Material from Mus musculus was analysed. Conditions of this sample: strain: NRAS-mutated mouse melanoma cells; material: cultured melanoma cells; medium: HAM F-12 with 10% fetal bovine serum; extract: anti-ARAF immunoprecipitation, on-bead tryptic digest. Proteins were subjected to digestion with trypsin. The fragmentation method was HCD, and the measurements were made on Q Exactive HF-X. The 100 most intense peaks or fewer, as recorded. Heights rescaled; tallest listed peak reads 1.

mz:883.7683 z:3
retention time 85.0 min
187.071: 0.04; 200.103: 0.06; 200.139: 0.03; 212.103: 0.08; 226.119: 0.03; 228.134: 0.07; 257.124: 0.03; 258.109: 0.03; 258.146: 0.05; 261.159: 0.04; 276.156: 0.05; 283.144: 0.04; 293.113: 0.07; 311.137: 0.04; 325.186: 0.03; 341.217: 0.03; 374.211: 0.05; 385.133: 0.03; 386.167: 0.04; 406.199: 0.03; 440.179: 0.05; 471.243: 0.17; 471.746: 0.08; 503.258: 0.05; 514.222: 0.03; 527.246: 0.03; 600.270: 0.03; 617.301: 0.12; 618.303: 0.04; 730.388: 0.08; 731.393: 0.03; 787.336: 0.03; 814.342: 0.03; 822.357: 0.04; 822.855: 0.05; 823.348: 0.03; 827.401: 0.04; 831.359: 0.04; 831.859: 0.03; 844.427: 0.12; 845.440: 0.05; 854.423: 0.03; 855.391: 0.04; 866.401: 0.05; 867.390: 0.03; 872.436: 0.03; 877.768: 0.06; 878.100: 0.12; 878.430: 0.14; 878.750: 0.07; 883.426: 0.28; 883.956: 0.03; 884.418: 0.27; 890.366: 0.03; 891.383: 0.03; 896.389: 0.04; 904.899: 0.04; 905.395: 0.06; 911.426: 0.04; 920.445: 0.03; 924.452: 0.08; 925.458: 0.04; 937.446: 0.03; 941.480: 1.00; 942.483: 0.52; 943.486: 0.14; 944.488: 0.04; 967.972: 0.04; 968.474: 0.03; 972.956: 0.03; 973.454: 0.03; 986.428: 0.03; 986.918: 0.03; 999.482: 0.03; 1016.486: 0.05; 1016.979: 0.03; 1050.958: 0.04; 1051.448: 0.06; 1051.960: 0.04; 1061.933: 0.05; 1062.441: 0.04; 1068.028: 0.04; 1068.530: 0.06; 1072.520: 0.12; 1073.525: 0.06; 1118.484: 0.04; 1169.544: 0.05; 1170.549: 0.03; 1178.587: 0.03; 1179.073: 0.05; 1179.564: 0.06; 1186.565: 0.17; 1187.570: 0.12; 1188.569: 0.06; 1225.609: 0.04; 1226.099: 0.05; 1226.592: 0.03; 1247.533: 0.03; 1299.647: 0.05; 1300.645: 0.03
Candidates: {"QASDLSLIDKESDDVLERIMDEK": "highly likely"}
PTMs: none | Elemental formula: C110H185N29O44S | Error: -0.8 ppm | Intensity explained: 15% | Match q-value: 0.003 | Source protein: Transcription initiation factor TFIID subunit 5 (Taf5, Q8C092) | Taxon: Mus musculus | Neutral mass: 2648.283 Da | Order not fixed by the main ion series: Q1-A2, S3-L5, S6-L7, D9-L16, E17-D21, E22-K23
Identified fragments:
ion	m/z
precursor-NH3^3+ iso1	878.430
y5-H2O	617.301
precursor-NH3^3+	878.100
b2	200.103
precursor-H2O^3+	877.768
y18^2+ iso1	1068.530
y2	276.156
b21-NH3^2+	1179.073
y2-H2O	258.146
y18^2+	1068.028
y21^2+	1225.609
y15^2+	911.426
y16^2+	967.972
y5-H2O iso1	618.303
b18-NH3^2+	999.482
y16^2+ iso1	968.474
b4-NH3	385.133
b21-H2O^2+	1178.587
y7	920.445